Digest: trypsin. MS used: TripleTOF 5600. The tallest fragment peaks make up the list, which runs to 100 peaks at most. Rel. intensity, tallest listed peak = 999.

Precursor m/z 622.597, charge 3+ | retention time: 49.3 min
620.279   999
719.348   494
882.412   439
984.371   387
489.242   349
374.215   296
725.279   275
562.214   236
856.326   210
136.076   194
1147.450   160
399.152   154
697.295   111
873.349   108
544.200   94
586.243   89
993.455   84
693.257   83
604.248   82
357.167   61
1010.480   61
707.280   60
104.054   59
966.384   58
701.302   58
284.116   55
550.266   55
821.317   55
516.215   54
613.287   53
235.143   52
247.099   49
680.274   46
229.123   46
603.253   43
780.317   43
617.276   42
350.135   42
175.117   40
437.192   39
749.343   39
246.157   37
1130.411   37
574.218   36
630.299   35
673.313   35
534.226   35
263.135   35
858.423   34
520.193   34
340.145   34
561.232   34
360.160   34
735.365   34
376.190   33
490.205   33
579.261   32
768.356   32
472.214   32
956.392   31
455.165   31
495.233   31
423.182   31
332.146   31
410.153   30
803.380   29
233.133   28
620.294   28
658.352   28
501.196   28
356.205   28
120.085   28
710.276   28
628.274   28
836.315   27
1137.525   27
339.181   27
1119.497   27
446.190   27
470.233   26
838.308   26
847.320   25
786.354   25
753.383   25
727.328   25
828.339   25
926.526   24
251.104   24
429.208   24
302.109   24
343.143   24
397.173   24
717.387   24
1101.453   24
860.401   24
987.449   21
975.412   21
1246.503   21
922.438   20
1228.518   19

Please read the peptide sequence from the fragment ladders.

The neutral mass of the precursor (m/z 622.597, 3+) is 1864.769 Da.

Reading the y ions from the C-terminus, with water plus a proton (19.018) as the start:
y1 175.117: +156.099 = R
y2 246.157: +71.040 = A
y3 374.215: +128.058 = Q
y4 489.242: +115.027 = D
y5 620.279: +131.037 = M
y6 719.348: +99.069 = V
y7 882.412: +163.064 = Y
y8 1010.480: +128.068 = Q
Remainder from the last y ion to MH+: 855.30 = a stretch of undetermined residues

The b series is read from the N-terminus and starts from a proton (1.007):
b ion 562.214: +561.207 = a stretch of undetermined residues
b ion 725.279: +163.065 = Y
b ion 856.326: +131.047 = M
b ion 984.371: +128.045 = Q
b ion 1147.450: +163.079 = Y
b ion 1246.503: +99.053 = V

These singly charged ions give only part of the sequence: [561.207]YMQYVMDQAR.

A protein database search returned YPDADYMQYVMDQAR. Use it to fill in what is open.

561.207 = YPDAD (calculated 561.207)
Whole peptide: calculated 1864.776 Da, measured 1864.769.

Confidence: 98%
Peak annotations: imm M 104.054; imm Y 136.076; y1 175.117; a2 233.133; y2 246.157; int ADY 350.135; y3-H2O 356.205; y3 374.215; int PDAD 399.152; y4-NH3 472.214; y4 489.242; b5-H2O 544.200; b5 562.214; y5-NH3 603.253; y5 620.279; int PDADYM 693.257; y11-H2O++ 701.302; b6-H2O 707.280; y6 719.348; b6 725.279; b7-H2O 838.308; b7 856.326; y7 882.412; b8-H2O 966.384; b8 984.371; y8-NH3 993.455; y8 1010.480; b9-NH3 1130.411; b9 1147.450; b10-H2O 1228.518; b10 1246.503